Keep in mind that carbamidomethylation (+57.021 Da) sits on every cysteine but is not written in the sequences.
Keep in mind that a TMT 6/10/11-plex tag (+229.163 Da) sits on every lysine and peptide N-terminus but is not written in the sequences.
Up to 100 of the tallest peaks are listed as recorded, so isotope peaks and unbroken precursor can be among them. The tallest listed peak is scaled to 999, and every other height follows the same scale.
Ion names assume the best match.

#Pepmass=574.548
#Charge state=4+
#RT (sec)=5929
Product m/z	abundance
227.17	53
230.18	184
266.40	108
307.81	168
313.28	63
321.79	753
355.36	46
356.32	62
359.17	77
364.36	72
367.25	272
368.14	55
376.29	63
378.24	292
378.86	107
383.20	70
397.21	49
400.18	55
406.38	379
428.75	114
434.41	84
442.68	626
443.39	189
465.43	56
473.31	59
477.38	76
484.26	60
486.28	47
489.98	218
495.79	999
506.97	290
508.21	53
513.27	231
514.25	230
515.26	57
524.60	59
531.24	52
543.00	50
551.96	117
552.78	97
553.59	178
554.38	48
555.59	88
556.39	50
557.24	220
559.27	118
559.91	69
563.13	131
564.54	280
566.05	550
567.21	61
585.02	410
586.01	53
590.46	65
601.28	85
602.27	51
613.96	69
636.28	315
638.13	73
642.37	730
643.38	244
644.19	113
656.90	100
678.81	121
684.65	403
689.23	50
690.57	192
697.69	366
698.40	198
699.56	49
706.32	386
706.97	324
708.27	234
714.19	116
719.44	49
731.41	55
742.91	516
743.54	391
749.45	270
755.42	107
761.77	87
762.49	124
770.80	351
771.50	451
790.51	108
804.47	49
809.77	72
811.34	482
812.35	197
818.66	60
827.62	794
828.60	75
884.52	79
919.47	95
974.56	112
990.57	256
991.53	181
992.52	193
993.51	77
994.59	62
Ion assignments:
mz,ion
227.17,y2
811.34,y7
406.38,y7^2+
428.75,y9^3+
706.32,y10^2+
770.80,y11^2+
827.62,y12^2+
367.25,b1
321.79,b3^2+
755.42,b4
378.24,b4^2+
884.52,b5
442.68,b5^2+
506.97,b6^2+
564.54,b7^2+
742.91,b8^2+
495.79,b8^3+
656.90,b12^3+
690.57,b13^3+
486.28,a2
585.02,y8^2+ or y5
642.37,b3 or y9^2+
714.19,y6 or b14^3+
368.14,b1 M+1
812.35,y7 M+1
First choice: HFQLEQDKPEEQTAH 99%
Calculated monoisotopic mass: 2294.1697 Da; Backbone bonds with an ion: 9 of 14; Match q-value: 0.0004; Protein: Fatty acid synthase (Fasn, P12785); Organism: Rattus norvegicus; Measured neutral mass: 2294.163 Da; Cleavage: one end was not made by the enzyme; Order not shown by the fragments: F2-Q3, P9-Q12, A14-H15

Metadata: The sample under study is from Rattus norvegicus. Sample conditions: strain: Han Wistar (RjHan:WI); time: 12 weeks on diet; diet: CDAA and CSAA animals mixed in one TMT plex. The digestion used trypsin. Mass spectrometer Orbitrap Fusion Lumos, fragmentation CID. Fragment tolerance: 0.5 m/z.